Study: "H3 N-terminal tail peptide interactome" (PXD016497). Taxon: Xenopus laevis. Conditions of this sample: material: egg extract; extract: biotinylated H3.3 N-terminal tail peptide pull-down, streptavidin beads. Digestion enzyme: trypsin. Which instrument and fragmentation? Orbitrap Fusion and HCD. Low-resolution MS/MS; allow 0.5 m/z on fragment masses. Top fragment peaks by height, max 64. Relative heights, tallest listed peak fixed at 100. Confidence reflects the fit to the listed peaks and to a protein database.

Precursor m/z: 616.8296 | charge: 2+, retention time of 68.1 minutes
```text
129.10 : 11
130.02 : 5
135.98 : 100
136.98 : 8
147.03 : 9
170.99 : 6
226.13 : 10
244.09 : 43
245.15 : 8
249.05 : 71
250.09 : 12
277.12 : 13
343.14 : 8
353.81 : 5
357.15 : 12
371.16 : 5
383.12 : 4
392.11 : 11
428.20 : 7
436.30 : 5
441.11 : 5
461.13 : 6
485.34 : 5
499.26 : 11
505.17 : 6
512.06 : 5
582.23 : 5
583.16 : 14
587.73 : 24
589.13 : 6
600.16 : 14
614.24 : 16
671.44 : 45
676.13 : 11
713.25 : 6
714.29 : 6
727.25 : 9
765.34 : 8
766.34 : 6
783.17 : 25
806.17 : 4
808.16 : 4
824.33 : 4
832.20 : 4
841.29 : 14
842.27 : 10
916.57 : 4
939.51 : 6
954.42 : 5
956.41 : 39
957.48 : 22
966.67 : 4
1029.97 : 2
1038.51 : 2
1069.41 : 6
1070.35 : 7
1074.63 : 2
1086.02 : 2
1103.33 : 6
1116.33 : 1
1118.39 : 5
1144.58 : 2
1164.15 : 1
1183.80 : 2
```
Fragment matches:
129.10,y1-H2O+
147.03,y1+
226.13,y2-H2O+
244.09,y2+
249.05,a2+
277.12,b2+
357.15,y3+
392.11,b3+
428.20,y4+
499.26,y5+
614.24,y6+
727.25,y7+
824.33,y8-NH3+
841.29,y8+
842.27,y8+ iso1
956.41,y9+
957.48,y9+ iso1
1069.41,b10-NH3+
First choice: YLDNLDAALPK, very high, 99%
PTMs: none | Theoretical neutral mass: 1231.6449 Da | Mass error: -0.2 ppm | Share of listed intensity explained: 43% | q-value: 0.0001 | Observed mass: 1231.645 Da | Stretches of unproven order: Y1-L2